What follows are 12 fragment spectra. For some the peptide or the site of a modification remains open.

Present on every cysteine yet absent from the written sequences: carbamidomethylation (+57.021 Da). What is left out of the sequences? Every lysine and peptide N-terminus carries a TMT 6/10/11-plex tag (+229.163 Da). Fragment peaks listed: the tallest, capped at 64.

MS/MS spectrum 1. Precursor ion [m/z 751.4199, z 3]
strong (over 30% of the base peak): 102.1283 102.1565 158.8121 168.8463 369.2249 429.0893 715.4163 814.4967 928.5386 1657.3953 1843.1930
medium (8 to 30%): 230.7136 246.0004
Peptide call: IDSVAVNVSNLVLDSQPPR [60%]
Assigned peaks:
m/z 369.2249: y3
m/z 715.4163: b5
m/z 814.4967: b6
m/z 928.5386: b7

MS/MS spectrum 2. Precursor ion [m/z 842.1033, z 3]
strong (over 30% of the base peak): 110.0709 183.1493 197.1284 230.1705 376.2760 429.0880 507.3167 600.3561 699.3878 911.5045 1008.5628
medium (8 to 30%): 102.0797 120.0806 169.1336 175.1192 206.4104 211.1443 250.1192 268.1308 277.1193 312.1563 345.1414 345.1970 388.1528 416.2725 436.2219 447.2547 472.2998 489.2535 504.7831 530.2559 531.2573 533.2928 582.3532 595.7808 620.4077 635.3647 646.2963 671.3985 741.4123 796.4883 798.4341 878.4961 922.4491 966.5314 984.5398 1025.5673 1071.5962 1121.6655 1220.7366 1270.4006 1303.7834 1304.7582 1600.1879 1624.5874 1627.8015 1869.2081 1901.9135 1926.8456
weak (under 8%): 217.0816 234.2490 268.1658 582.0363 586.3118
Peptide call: DSGPLPSTVSEAEFEEIMK [99%]
Assigned peaks:
m/z 376.2760: y1
m/z 507.3167: y2
m/z 620.4077: y3
m/z 878.4961: y5
m/z 1025.5673: y6
m/z 345.1970: b1
m/z 489.2535: b3
m/z 586.3118: b4
m/z 699.3878: b5
m/z 984.5398: b8
m/z 966.5314: b8-H2O
m/z 671.3985: a5
m/z 268.1658: internal GPL
m/z 120.0806: imm. F
m/z 230.1705: whole tag

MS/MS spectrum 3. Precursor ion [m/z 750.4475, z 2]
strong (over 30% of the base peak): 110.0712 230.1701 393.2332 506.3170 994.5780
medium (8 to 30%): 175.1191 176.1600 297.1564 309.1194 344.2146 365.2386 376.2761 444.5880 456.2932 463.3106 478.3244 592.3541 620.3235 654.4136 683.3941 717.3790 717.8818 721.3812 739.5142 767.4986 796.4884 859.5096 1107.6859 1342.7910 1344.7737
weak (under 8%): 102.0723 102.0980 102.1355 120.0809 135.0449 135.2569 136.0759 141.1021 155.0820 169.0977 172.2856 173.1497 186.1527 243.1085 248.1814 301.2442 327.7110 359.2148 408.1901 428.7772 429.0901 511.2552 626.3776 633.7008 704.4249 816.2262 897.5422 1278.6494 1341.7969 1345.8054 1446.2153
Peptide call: YLPTLGYSK [99%]
Assigned peaks:
m/z 376.2761: y1
m/z 463.3106: y2
m/z 626.3776: y3
m/z 683.3941: y4
m/z 796.4884: y5
m/z 897.5422: y6
m/z 994.5780: y7
m/z 393.2332: b1
m/z 506.3170: b2
m/z 704.4249: b4
m/z 365.2386: a1
m/z 478.3244: a2
m/z 136.0759: imm. Y
m/z 230.1701: whole tag

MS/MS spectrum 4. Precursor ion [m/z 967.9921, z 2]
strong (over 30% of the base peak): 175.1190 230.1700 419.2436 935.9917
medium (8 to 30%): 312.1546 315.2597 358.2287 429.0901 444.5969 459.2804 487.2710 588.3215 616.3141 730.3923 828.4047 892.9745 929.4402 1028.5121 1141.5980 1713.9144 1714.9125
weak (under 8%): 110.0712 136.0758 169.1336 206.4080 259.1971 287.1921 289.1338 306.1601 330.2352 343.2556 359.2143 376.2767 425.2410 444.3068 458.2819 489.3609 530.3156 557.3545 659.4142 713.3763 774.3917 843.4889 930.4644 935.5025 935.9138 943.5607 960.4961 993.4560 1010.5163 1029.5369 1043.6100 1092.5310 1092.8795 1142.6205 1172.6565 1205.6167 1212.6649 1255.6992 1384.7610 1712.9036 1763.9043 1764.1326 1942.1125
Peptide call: GAEEM[Oxidation]ETVIPVDIMR [99%]
Assigned peaks:
m/z 175.1190: y1
m/z 306.1601: y2
m/z 419.2436: y3
m/z 730.3923: y6
m/z 287.1921: b1
m/z 358.2287: b2
m/z 487.2710: b3
m/z 616.3141: b4
m/z 289.1338: y2-NH3
m/z 929.4402: b7-CH4SO
m/z 1028.5121: b8-CH4SO
m/z 1141.5980: b9-CH4SO
m/z 259.1971: a1
m/z 330.2352: a2
m/z 459.2804: a3
m/z 588.3215: a4
m/z 935.9917: parent-CH4SO^2+
m/z 312.1546: internal PVD
m/z 425.2410: internal IPVD
m/z 230.1700: whole tag

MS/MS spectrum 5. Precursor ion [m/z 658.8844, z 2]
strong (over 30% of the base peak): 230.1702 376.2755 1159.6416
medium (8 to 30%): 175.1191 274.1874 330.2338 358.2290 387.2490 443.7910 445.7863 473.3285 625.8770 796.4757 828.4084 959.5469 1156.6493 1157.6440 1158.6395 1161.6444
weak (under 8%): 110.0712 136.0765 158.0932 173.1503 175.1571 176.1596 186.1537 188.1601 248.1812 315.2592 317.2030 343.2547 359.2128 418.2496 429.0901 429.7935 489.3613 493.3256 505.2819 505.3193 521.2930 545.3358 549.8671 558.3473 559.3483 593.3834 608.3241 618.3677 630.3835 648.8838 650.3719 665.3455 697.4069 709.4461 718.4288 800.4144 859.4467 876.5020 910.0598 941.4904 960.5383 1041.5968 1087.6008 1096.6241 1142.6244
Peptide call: QYSGYLK [99%]
Assigned peaks:
m/z 376.2755: y1
m/z 489.3613: y2
m/z 709.4461: y4
m/z 796.4757: y5
m/z 959.5469: y6
m/z 358.2290: b1
m/z 521.2930: b2
m/z 608.3241: b3
m/z 665.3455: b4
m/z 828.4084: b5
m/z 941.4904: b6
m/z 330.2338: a1
m/z 800.4144: a5
m/z 650.3719: parent-NH3^2+
m/z 136.0765: imm. Y
m/z 230.1702: whole tag

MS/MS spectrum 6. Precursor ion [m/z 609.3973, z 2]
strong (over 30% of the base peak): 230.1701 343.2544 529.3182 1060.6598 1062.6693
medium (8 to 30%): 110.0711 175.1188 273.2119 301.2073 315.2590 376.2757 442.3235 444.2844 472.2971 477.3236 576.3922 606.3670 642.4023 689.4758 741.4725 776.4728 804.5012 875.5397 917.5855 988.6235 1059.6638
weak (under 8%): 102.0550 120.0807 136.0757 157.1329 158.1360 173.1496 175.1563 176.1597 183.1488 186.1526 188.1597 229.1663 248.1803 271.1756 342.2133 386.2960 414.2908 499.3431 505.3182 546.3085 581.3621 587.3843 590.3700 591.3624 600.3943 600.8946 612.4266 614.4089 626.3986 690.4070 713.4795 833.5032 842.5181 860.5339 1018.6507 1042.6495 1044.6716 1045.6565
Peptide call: AIDLVTK [98%]
Assigned peaks:
m/z 376.2757: y1
m/z 477.3236: y2
m/z 576.3922: y3
m/z 689.4758: y4
m/z 804.5012: y5
m/z 917.5855: y6
m/z 301.2073: b1
m/z 414.2908: b2
m/z 529.3182: b3
m/z 642.4023: b4
m/z 741.4725: b5
m/z 842.5181: b6
m/z 273.2119: a1
m/z 386.2960: a2
m/z 614.4089: a4
m/z 713.4795: a5
m/z 600.3943: parent-H2O^2+
m/z 230.1701: whole tag
m/z 600.8946: parent-H2O^2+ isotope

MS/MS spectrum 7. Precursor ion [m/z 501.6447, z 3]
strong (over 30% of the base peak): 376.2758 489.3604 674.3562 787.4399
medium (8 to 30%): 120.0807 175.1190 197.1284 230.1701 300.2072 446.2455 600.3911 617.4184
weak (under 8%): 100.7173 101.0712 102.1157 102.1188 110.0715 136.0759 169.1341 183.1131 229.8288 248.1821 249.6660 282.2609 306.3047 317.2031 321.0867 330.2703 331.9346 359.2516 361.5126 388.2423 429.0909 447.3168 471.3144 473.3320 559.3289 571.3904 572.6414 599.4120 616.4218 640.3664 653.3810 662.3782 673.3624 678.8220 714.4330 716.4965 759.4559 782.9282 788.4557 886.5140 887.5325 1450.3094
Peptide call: SEIDLVQIK [99%]
Assigned peaks:
m/z 376.2758: y1
m/z 489.3604: y2
m/z 617.4184: y3
m/z 317.2031: b1
m/z 446.2455: b2
m/z 559.3289: b3
m/z 674.3562: b4
m/z 787.4399: b5
m/z 886.5140: b6
m/z 359.2516: y1-NH3
m/z 599.4120: y3-H2O
m/z 600.3911: y3-NH3
m/z 101.0712: imm. Q
m/z 230.1701: whole tag

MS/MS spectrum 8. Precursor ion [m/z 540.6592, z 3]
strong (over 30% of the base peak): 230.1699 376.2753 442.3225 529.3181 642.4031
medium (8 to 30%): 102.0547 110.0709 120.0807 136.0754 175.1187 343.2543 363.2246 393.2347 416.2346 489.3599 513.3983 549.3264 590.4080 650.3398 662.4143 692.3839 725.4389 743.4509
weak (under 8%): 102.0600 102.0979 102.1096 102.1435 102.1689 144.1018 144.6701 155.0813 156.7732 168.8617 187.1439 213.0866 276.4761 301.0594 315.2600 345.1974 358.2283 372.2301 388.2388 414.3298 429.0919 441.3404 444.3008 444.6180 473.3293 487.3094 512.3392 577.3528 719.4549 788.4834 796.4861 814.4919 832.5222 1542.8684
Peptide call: DALITASETLK [99%]
Assigned peaks:
m/z 376.2753: y1
m/z 489.3599: y2
m/z 590.4080: y3
m/z 719.4549: y4
m/z 345.1974: b1
m/z 416.2346: b2
m/z 529.3181: b3
m/z 642.4031: b4
m/z 743.4509: b5
m/z 814.4919: b6
m/z 725.4389: b5-H2O
m/z 388.2388: a2
m/z 102.0547: imm. E
m/z 230.1699: whole tag

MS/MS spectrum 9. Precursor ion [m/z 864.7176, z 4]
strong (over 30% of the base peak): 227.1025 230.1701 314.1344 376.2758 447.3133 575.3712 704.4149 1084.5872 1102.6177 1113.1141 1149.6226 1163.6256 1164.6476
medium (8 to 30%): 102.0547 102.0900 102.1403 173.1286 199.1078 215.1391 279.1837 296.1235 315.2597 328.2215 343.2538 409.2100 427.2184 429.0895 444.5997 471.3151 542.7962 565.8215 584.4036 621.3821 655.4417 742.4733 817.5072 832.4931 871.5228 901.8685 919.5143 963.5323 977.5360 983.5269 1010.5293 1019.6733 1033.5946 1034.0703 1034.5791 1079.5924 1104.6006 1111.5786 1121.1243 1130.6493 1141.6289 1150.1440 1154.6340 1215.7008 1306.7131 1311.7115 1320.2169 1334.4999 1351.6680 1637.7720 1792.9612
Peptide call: IQIASESSGIPERPCVLTGTPESIEQAK [99%]
Assigned peaks:
m/z 376.2758: y1
m/z 447.3133: y2
m/z 575.3712: y3
m/z 704.4149: y4
m/z 817.5072: y5
m/z 1033.5946: y7
m/z 1130.6493: y8
m/z 565.8215: y8^2+
m/z 343.2538: b1
m/z 471.3151: b2
m/z 584.4036: b3
m/z 655.4417: b4
m/z 742.4733: b5
m/z 871.5228: b6
m/z 1102.6177: b9
m/z 1215.7008: b10
m/z 977.5360: b16^2+
m/z 1034.0703: b17^2+
m/z 1084.5872: b18^2+
m/z 1113.1141: b19^2+
m/z 1163.6256: b20^2+
m/z 1320.2169: b23^2+
m/z 1104.6006: b19-NH3^2+
m/z 1154.6340: b20-H2O^2+
m/z 315.2597: a1
m/z 199.1078: internal TP
m/z 215.1391: internal LT
m/z 227.1025: internal PE
m/z 102.0547: imm. E
m/z 230.1701: whole tag
m/z 1034.5791: b17^2+ isotope

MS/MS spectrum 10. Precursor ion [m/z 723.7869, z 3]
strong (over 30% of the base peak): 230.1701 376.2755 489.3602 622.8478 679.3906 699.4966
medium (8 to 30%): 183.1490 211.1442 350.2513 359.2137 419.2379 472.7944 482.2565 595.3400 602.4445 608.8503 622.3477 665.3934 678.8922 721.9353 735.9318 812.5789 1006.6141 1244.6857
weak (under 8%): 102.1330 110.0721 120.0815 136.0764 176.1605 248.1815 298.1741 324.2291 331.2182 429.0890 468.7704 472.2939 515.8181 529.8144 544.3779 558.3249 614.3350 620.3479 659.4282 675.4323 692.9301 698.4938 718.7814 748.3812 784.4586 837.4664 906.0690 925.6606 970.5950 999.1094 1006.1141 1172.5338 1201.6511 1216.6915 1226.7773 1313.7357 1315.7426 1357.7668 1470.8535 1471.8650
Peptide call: ELKDNGELLPILK [99%]
Assigned peaks:
m/z 376.2755: y1
m/z 489.3602: y2
m/z 602.4445: y3
m/z 699.4966: y4
m/z 350.2513: y4^2+
m/z 812.5789: y5
m/z 925.6606: y6
m/z 906.0690: y12^2+
m/z 359.2137: b1
m/z 472.2939: b2
m/z 472.7944: b4^2+
m/z 529.8144: b5^2+
m/z 558.3249: b6^2+
m/z 1244.6857: b7
m/z 622.8478: b7^2+
m/z 1357.7668: b8
m/z 679.3906: b8^2+
m/z 1470.8535: b9
m/z 735.9318: b9^2+
m/z 784.4586: b10^2+
m/z 614.3350: b7-NH3^2+
m/z 331.2182: a1
m/z 1216.6915: a7
m/z 183.1490: internal LP-CO
m/z 211.1442: internal LP
m/z 324.2291: internal LLP
m/z 230.1701: whole tag
m/z 1471.8650: b9 isotope

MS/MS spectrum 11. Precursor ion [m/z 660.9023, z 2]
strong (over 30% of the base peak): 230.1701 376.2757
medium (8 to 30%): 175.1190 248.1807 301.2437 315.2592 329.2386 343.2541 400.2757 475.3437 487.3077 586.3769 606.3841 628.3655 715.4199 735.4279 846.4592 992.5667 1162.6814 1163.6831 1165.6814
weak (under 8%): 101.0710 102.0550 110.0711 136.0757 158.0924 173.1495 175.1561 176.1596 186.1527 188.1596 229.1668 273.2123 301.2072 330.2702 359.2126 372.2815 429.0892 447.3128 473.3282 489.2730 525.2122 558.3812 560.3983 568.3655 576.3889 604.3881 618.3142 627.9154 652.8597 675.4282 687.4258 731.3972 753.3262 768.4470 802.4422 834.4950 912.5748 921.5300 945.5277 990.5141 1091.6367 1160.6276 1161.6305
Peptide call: VASVEMVK [99%]
Assigned peaks:
m/z 376.2757: y1
m/z 475.3437: y2
m/z 606.3841: y3
m/z 735.4279: y4
m/z 834.4950: y5
m/z 921.5300: y6
m/z 992.5667: y7
m/z 329.2386: b1
m/z 400.2757: b2
m/z 487.3077: b3
m/z 586.3769: b4
m/z 715.4199: b5
m/z 846.4592: b6
m/z 945.5277: b7
m/z 359.2126: y4-H2O^2+
m/z 568.3655: b4-H2O
m/z 301.2437: a1
m/z 372.2815: a2
m/z 558.3812: a4
m/z 687.4258: a5
m/z 102.0550: imm. E
m/z 230.1701: whole tag

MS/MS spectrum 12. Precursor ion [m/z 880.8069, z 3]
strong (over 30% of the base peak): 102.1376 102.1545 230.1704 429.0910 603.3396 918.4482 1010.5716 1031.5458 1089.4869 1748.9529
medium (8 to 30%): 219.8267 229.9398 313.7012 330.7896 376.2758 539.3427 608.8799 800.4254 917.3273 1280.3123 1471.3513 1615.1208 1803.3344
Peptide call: ELMGEEILGASLSAPLTCYK [90%]
Assigned peaks:
m/z 376.2758: y1
m/z 539.3427: y2
m/z 800.4254: y4
m/z 1010.5716: y6
m/z 603.3396: b3
m/z 918.4482: b6
m/z 1031.5458: b7
m/z 230.1704: whole tag

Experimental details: organism=Rattus norvegicus. Proteins were digested with trypsin. Data were collected on LTQ Orbitrap Elite.